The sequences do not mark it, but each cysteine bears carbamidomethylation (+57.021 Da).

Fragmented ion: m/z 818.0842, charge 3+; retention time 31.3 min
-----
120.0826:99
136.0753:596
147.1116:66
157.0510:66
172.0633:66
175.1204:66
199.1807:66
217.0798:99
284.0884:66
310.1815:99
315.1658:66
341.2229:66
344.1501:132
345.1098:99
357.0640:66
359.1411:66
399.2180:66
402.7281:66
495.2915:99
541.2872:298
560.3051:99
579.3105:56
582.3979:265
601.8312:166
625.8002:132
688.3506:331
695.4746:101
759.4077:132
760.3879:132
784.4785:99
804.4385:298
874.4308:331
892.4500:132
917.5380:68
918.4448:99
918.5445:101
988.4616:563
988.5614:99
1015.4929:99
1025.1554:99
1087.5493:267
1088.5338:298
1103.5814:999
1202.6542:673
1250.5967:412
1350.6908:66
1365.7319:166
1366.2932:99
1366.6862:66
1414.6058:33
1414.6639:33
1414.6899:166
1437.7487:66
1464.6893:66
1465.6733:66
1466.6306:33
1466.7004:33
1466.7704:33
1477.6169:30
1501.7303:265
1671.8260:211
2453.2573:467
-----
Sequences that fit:
1) FRSQLTALADVYVNDAFGTAHR (0.99)
Elemental formula: C109H166N32O33 | Error: +0.5 ppm | Intensity explained: 55% | Bond coverage: 11 of 21 | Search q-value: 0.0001 | Observed mass: 2451.231 Da | Order not fixed by the main ion series: F1-A7, D15-A16, G18-H21
Annotated peaks: {"imm. F": 120.0826, "imm. Y": 136.0753, "y1": 175.1204, "b7 2+": 402.7281, "y5": 541.2872, "b11 2+": 601.8312, "y11 2+": 625.8002, "y6": 688.3506, "b7": 804.4385, "y8": 874.4308, "b8": 917.5380, "y9": 988.4616, "b9": 988.5614, "y10": 1087.5493, "b10": 1103.5814, "b11": 1202.6542, "y11": 1250.5967, "b12": 1365.7319, "y13": 1464.6893}

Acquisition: Conditions of this sample: organism: Schwanniomyces etchellsii; strain: CECT 11406; material: yeast cells. The digest was prepared with trypsin. Spectra from TripleTOF 6600+.